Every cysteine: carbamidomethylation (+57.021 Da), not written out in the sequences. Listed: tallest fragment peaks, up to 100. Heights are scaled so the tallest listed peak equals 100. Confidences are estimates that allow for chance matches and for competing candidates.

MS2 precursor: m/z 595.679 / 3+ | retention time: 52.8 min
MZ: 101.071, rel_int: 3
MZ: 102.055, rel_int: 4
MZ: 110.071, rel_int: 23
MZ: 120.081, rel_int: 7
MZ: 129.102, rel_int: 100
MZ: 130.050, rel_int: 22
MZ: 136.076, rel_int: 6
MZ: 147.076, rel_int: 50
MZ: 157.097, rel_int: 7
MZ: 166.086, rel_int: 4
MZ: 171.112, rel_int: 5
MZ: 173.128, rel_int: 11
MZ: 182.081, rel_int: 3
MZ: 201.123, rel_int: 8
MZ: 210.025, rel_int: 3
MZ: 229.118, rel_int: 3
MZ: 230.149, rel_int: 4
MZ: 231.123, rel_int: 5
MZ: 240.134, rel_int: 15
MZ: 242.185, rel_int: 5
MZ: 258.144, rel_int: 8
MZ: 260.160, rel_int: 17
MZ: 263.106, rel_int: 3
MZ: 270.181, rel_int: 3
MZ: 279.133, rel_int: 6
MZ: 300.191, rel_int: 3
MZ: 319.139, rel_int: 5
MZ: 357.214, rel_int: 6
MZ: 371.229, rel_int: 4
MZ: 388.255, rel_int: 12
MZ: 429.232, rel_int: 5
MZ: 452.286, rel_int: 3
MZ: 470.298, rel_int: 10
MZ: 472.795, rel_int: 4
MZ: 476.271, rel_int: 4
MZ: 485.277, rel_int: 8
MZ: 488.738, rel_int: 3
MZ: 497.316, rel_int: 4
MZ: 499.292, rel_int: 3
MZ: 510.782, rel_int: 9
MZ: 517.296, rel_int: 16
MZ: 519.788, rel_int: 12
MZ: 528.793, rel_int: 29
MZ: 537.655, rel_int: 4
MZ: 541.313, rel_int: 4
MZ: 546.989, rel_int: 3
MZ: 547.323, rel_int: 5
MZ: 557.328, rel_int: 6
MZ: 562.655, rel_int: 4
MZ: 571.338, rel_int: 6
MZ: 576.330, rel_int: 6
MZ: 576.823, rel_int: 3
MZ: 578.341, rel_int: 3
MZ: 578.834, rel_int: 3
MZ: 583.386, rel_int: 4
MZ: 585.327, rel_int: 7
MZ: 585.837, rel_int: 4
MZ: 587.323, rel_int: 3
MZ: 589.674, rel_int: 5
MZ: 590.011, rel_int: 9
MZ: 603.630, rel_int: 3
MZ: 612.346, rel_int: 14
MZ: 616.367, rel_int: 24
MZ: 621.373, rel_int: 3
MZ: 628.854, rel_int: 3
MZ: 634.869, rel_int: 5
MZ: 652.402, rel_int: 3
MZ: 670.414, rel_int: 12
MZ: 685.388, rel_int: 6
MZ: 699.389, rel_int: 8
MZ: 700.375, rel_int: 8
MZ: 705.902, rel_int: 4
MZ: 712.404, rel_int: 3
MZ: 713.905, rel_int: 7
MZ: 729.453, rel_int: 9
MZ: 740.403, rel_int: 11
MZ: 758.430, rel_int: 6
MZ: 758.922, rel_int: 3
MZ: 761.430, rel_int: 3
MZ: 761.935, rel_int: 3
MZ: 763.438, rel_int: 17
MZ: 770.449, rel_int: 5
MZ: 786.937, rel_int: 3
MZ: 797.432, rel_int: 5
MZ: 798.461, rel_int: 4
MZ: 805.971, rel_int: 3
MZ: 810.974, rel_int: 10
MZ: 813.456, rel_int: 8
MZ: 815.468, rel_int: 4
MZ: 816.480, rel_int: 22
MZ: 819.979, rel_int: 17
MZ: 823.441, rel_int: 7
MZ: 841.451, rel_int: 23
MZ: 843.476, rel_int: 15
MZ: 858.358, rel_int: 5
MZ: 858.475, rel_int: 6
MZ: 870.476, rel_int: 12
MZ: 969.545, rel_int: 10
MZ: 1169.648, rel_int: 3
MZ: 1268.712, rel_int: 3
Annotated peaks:
147.076,y(1) +Q
260.160,y(2) +I
388.255,y(3) +K
517.296,y(4) +E
616.367,y(5) +V
729.453,y(6) +I
816.480,y(7) +S
472.795,y(8)²⁺ +K
758.430,y(13)²⁺
843.476,y(15)²⁺ +GI
562.655,y(15)³⁺
157.097,b(2) +VG
270.181,b(3) +I
497.316,b(5) +AR
612.346,b(6) +D
740.403,b(7) +Q
841.451,b(8) +T
969.545,b(9) +K
485.277,b(9)²⁺
528.793,b(10)²⁺ +S
634.869,b(12)²⁺ +IV
699.389,b(13)²⁺ +E
763.438,b(14)²⁺ +K
819.979,b(15)²⁺ +I
130.050,y(1)-NH3
371.229,y(3)-NH3
499.292,y(4)-H2O
578.341,y(10)-H2O²⁺
578.834,y(10)-NH3²⁺
713.905,y(12)-H2O²⁺
823.441,b(8)-H2O
476.271,b(9)-H2O²⁺
519.788,b(10)-H2O²⁺
576.330,b(11)-H2O²⁺
576.823,b(11)-NH3²⁺
810.974,b(15)-H2O²⁺
129.102,a(2)
242.185,a(3)
712.404,a(7)
813.456,a(8)
589.674,parent-H2O³⁺
171.112,int GI
173.128,int SI-CO
201.123,int SI
229.118,int VE
230.149,int TK
240.134,int EK-H2O
258.144,int EK
300.191,int SIV
357.214,int VEK
429.232,int SIVE
470.298,int IVEK
101.071,Imm-Q
102.055,Imm-E
590.011,parent-H2O³⁺ isotope
Match: VGIARDQTKSIVEKIQ
Reliability: 99%
Other possibilities: none close
Elemental formula: C77H137N23O25
Monoisotopic mass: 1784.0156 Da
Matched intensity: 74%
Bonds covered: 14 of 15
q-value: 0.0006
Specificity: one end was not made by the enzyme

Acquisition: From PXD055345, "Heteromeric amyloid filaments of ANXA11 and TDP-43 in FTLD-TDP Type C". The sample analysed here came from Homo sapiens. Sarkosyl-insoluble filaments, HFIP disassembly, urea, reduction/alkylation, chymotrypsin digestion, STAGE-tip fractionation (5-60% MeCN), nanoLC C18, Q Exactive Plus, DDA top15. The sample: material: prefrontal cortex, sarkosyl-insoluble filament extract; clinical group: FTLD-TDP type C; extract: sarkosyl-insoluble, chymotrypsin digest; fraction: 4. Peptides were produced with chymotrypsin as the protease. Spectra were acquired by HCD fragmentation; the instrument was Q Exactive Plus.